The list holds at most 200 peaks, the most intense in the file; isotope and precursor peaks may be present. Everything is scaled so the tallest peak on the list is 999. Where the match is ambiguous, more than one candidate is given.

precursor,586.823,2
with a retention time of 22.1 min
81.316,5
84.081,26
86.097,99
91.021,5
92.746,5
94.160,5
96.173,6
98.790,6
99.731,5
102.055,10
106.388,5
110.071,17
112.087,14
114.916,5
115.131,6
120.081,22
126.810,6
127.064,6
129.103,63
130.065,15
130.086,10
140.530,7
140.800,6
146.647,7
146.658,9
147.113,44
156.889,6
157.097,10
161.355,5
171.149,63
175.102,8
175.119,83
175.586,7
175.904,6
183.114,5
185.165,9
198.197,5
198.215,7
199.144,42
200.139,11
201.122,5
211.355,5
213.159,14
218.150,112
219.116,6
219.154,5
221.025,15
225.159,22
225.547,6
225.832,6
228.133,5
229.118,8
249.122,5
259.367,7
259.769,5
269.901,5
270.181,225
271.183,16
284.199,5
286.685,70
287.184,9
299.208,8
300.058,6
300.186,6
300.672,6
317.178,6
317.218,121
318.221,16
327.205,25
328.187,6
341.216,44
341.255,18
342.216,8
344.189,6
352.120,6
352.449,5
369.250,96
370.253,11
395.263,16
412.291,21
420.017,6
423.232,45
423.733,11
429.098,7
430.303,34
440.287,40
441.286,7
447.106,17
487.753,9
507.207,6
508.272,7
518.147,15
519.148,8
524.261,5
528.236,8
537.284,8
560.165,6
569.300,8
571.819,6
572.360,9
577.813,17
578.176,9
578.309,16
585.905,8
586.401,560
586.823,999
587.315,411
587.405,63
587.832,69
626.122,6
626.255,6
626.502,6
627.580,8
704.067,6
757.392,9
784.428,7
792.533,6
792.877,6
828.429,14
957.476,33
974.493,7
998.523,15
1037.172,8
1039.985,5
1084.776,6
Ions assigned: y1 +R = 175.119, y4 +RLQ = 572.360, y7^2 +ASD = 423.232, y8 +E = 974.493, y8^2 = 487.753, y9^2 +V = 537.284, b2 +VV = 199.144, b3 +E = 328.187, b7 = 757.392, b9 +LQ = 998.523, y7-17 = 828.429, y8-17 = 957.476, a2 = 171.149, a3 = 300.186, prec-18^2 = 577.813, prec^2 = 586.823, immonium L/I = 86.097, immonium E = 102.055, immonium R-17 = 112.087, y7^2 M+1 = 423.733
Ranking: {"VVEASDRLQR": "confident, 98%"}
Mods: none; From protein: E3 ubiquitin-protein ligase BRE1B (RNF40, O75150); Location: 195-204; Measured neutral mass: 1171.631 Da; Residues whose order the peaks leave open: A4-D6, L8-Q9

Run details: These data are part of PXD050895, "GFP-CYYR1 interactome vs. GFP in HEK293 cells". This one is from Homo sapiens. Experimental condition: strain: HEK293; material: cell lysate; extract: GFP-Trap affinity pull-down. For digestion, trypsin was used. Fragmentation: HCD; instrument: Q Exactive HF-X.